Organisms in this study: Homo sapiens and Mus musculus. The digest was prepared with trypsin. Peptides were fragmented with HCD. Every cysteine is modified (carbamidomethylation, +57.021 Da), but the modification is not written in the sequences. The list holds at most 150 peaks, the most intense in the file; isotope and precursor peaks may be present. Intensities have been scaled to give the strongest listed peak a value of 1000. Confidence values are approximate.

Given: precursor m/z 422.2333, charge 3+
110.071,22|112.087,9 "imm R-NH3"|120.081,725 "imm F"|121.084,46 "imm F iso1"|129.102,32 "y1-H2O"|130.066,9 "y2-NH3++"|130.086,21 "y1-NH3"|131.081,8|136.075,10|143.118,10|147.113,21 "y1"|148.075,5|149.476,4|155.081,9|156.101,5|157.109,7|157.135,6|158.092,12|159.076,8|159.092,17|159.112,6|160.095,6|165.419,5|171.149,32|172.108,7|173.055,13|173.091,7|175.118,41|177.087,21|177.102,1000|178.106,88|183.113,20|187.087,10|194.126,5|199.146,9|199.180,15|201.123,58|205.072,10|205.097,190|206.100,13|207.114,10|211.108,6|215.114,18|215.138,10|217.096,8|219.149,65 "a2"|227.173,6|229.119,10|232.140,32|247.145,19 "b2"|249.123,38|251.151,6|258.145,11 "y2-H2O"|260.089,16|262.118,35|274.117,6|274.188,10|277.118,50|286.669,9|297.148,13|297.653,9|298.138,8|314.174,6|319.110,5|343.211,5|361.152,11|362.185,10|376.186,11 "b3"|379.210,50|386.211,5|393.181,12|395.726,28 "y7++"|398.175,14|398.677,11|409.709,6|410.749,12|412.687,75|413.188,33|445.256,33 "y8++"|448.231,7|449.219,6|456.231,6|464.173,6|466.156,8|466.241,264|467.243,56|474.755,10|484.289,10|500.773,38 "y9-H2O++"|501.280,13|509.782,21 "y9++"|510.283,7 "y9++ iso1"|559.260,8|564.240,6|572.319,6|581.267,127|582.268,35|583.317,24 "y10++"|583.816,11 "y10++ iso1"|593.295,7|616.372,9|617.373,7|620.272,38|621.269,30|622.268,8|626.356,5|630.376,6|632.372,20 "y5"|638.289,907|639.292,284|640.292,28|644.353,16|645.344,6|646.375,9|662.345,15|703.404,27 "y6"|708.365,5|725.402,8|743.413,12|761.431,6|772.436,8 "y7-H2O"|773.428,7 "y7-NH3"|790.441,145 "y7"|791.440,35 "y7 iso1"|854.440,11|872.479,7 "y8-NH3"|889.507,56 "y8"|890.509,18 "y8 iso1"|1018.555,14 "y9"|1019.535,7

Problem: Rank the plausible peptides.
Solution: VFEVSASRLEK 99%
Likely interfering peptide: GFGDSFGR, 2+, precursor 421.69. Ions: 175.118 y1, 205.097 b2, 232.140 y2, 262.118 b3, 379.210 y3, 466.241 y4, 581.267 y5, 638.289 y6